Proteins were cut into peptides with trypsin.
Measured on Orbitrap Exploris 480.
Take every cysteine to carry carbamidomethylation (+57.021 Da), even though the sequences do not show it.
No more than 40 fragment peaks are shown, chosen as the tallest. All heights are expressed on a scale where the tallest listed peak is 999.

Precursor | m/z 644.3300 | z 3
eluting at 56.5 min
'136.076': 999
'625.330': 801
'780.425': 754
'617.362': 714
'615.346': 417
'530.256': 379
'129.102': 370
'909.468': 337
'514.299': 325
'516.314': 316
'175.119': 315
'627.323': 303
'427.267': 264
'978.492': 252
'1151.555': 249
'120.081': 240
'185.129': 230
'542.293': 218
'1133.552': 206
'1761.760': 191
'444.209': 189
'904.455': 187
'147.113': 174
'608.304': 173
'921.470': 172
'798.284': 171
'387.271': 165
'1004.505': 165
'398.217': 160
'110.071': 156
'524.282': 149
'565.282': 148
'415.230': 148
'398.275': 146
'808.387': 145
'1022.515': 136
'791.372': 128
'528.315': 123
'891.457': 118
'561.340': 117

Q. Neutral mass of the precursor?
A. 1929.968 Da, calculated as (m/z − 1.00728) × 3.

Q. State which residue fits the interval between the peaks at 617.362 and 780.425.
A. Here the gap is 163.063, a match for tyrosine (Y) with its residue mass of 163.063.

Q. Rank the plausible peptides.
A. KGLVYTSDGTEYTELVR
Reliability: 0.99

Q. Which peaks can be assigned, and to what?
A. 136.076 -> Imm-Y, 780.425 -> y6, 617.362 -> y5, 909.468 -> y7, 516.314 -> y4, 175.119 -> y1, 1151.555 -> b11, 1133.552 -> b11-H2O, 921.470 -> b9, 387.271 -> y3, 1004.505 -> b10-H2O, 398.275 -> b4, 1022.515 -> b10, 891.457 -> y7-H2O, 561.340 -> b5

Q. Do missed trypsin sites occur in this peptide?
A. 1 (after K1).

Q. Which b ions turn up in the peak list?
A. b4, b5, b9, b10 and b11.

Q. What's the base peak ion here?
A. Identity of m/z 136.076: Imm-Y - the immonium ion of tyrosine.

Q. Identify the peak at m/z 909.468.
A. m/z 909.468 corresponds to y7, i.e. the last 7 residues (EYTELVR), charge 1+.